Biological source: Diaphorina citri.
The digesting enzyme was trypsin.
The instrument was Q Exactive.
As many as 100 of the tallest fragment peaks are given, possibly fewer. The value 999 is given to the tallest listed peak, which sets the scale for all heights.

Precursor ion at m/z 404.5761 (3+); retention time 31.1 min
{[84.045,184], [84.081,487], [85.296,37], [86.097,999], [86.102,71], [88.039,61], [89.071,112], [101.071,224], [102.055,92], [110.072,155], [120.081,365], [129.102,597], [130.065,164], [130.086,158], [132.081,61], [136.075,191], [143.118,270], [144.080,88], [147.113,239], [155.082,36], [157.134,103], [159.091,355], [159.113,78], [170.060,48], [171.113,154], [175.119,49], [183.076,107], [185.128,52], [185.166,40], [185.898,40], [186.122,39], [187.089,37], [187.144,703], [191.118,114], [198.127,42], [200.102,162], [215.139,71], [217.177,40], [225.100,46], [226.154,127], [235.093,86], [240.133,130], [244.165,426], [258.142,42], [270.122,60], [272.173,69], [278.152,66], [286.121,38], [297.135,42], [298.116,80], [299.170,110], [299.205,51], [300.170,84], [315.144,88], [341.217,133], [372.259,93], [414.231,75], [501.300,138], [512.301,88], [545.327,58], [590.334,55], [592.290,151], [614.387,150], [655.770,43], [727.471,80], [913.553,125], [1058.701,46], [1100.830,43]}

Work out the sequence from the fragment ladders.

The neutral mass of the precursor (m/z 404.5761, 3+) is 1210.706 Da.

y-ion series, C-terminus onward, starting at 19.018 (water plus a proton):
y1 147.113: +128.095 = K
y2 244.165: +97.052 = P
y3 372.259: +128.094 = K
y4 501.300: +129.041 = E
y5 614.387: +113.087 = L/I
y6 727.471: +113.084 = L/I
y7 913.553: +186.082 = W
Interval from the last y ion to the full peptide (MH+): 298.16 = an unassigned stretch

b-ion series, N-terminus onward, starting at 1.007 (a proton):
b2 171.113: +170.106 = a mass that would fit A + V, or G + L/I
b3 299.170: +128.057 = Q

Sequence with mass gaps: [170.106 Da]QWLLEKPK. I and L are not distinguished.

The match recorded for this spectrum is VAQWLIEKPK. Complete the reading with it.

Gap 170.106 -> VA (170.106)
Peptide mass: 1210.707 Da (calculated).

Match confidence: almost certain
Fragment ions:
mz,ion
84.045,imm(E-H2O)
84.081,imm(K-NH3)
86.097,imm(L/I)
101.071,imm(Q)
102.055,imm(E)
129.102,y1-H2O
130.086,y1-NH3
143.118,a2
147.113,y1
159.091,imm(W)
171.113,b2
226.154,y2-H2O
244.165,y2
299.170,b3
372.259,y3
501.300,y4
512.301,y8-H2O++
614.387,y5
727.471,y6
913.553,y7